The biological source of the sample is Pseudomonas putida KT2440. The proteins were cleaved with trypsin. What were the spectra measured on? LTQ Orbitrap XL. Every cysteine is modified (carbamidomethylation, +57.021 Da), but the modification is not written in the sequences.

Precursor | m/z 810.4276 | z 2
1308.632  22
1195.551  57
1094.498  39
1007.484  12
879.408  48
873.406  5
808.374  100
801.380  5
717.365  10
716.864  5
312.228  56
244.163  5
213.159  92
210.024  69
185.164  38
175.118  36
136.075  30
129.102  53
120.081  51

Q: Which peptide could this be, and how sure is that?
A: {"VLVLTSQAPGNFSMR": 0.99}

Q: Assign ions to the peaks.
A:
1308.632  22 y12
1195.551  57 y11
1094.498  39 y10
1007.484  12 ?
879.408  48 y8
873.406  5 ?
808.374  100 y7
801.380  5 ?
717.365  10 ?
716.864  5 ?
312.228  56 b3
244.163  5 ?
213.159  92 b2
210.024  69 ?
185.164  38 a2
175.118  36 y1
136.075  30 ?
129.102  53 ?
120.081  51 F immonium

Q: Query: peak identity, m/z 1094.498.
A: m/z 1094.498 corresponds to y10, i.e. the last 10 residues (SQAPGNFSMR), charge 1+.

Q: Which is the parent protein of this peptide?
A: Virulence factors positive transcription regulator BvgA (bvgA, Q88NW4), residues 77 to 91.